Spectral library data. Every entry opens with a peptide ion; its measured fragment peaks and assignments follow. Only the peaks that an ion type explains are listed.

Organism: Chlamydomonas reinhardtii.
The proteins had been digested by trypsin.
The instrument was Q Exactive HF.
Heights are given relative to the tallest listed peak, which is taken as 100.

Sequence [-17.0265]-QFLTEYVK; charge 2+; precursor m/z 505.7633
120.081[7] (immonium F)
129.103[4] (y1-18)
136.076[4] (immonium Y)
147.113[9] (y1)
197.129[6] (int. LT-18)
215.140[6] (int. LT)
246.182[9] (y2)
372.189[5] (b3)
394.160[22] (int. TEY)
409.244[26] (y3)
455.232[11] (b4-18)
473.243[9] (b4)
520.279[13] (y4-18)
538.285[15] (y4)
639.336[100] (y5)
Est. probability: 99%

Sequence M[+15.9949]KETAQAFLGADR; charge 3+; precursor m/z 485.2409
120.081[15] (immonium F)
175.119[21] (y1)
273.119[4] (y2-17)
388.681[3] (b7^2)
401.178[6] (y4-17)
405.178[4] (b3)
418.203[96] (y4)
506.227[5] (b4)
514.256[11] (y5-17)
531.288[100] (y5)
577.263[19] (b5)
661.334[5] (y6-17)
678.352[61] (y6)
705.320[22] (b6)
712.360[12] (b7-64)
749.393[45] (y7)
776.359[41] (b7)
Est. probability: 99%

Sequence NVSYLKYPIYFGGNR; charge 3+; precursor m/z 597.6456
120.081[5] (immonium F)
136.076[4] (immonium Y)
175.119[3] (y1)
186.123[9] (a2)
214.118[2] (b2)
403.207[10] (y4)
550.270[21] (y5)
713.340[24] (y6)
923.470[100] (y8)
1086.527[52] (y9)
Est. probability: 99%

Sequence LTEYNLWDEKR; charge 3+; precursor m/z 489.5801
136.076[12] (immonium Y)
159.092[6] (immonium W)
175.119[24] (y1)
215.139[5] (b2)
303.209[10] (y2)
432.255[13] (y3)
547.286[30] (y4)
733.362[100] (y5)
846.449[71] (y6)
960.487[35] (y7)
Est. probability: 99%